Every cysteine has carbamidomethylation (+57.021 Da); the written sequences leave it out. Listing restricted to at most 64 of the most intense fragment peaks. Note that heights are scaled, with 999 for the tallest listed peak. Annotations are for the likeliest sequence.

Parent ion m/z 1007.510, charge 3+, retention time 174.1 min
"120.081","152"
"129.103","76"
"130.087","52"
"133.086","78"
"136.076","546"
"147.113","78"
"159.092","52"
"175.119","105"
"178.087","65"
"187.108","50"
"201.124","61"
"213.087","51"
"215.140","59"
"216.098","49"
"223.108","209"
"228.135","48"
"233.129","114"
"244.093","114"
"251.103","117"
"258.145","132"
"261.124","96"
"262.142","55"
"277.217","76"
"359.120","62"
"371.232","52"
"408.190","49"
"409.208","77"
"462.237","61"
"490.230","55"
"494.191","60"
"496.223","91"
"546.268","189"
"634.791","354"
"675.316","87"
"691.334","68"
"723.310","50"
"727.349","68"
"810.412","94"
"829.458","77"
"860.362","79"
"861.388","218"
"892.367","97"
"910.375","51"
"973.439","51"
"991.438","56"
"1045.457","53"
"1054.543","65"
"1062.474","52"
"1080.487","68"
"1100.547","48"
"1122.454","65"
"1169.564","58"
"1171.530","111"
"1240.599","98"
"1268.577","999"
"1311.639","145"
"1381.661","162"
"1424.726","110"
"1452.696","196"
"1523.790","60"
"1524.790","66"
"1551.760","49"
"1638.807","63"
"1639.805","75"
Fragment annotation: 147.113 y1 | 262.142 y2 | 409.208 y3 | 546.268 y4 | 675.316 y5 | 861.388 y6 | 1171.530 y8 | 1268.577 y9 | 634.791 y9++ | 1381.661 y10 | 691.334 y10++ | 1452.696 y11 | 1551.760 y12 | 1638.807 y13 | 129.103 y1-H2O | 130.087 y1-NH3 | 991.438 y7-NH3 | 496.223 y7-NH3++ | 187.108 internal SV | 201.124 internal LS | 215.140 internal TL | 216.098 internal NE-CO | 223.108 internal YS-CO | 233.129 internal PY-CO | 244.093 internal NE | 251.103 internal YS | 258.145 internal SVA | 261.124 internal PY | 359.120 internal NED | 371.232 internal LSVA | 408.190 internal PYF | 494.191 internal YSNE | 120.081 immonium F | 136.076 immonium Y | 159.092 immonium W | 1639.805 y13 13C
Call: FKRKYSNEDTLSVALPYFWEHFDK [good]
Modified residues: none | Theoretical neutral mass: 3019.4868 Da | Matched intensity: 72% | Backbone bonds with an ion: 12 of 23 | Protein match: Elongation factor 1-gamma (EEF1G, P26641) | Residues whose order the peaks leave open: F1-L11, Y17-F18

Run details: Sample source (organism): Homo sapiens. Fragment ions were generated by HCD.